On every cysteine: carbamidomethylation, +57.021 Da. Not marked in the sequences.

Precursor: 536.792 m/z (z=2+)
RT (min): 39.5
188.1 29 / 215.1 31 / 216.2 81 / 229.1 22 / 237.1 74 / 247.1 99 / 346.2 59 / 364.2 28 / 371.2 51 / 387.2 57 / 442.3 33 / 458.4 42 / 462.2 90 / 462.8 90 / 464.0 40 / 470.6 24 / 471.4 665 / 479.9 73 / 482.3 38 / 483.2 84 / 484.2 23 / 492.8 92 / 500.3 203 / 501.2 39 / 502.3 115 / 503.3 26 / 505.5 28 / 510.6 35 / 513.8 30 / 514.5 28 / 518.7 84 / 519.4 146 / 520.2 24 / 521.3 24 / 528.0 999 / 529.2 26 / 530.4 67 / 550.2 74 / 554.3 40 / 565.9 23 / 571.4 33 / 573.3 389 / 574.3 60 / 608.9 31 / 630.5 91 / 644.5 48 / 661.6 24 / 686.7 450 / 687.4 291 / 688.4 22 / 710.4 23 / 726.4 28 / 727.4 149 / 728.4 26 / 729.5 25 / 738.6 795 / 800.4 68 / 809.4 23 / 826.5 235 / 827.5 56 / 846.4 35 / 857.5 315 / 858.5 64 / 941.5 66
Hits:
  NTGNIARVN[Deamidated]L | confident
Mods: deamidation on N9
Formula: C44H77N15O16
Monoisotopic mass: 1071.5673 Da
Explained intensity: 57%
Bond coverage: 8 of 9
Source protein: Olfactomedin-4 (OLFM4, Q6UX06)
Location: 344-353
Protein's organism: Homo sapiens
Marked peaks:
188.1	a2
216.2	b2
247.1	y2
346.2	y3
387.2	b4
471.4	b9++
482.3	b5-H2O
483.2	b5-NH3
484.2	b5-NH3 iso1
500.3	b5
501.2	b5 iso1
502.3	y4
503.3	y4 iso1
528.0	parent-H2O++
554.3	b6-NH3
571.4	b6
573.3	y5
574.3	y5 iso1
710.4	b7-NH3
727.4	b7
728.4	b7 iso1
800.4	y7
809.4	b8-NH3
826.5	b8
827.5	b8 iso1
857.5	y8
858.5	y8 iso1
941.5	b9

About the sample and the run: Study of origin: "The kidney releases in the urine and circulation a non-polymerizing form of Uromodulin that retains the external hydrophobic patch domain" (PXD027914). The sample analysed here came from Homo sapiens. Sample conditions: method: Orbitrap Fusion Lumos, chymotrypsin digest, CID. Digestion protease: chymotrypsin. Acquired with CID fragmentation. Expect fragment mass errors of up to 0.5 m/z.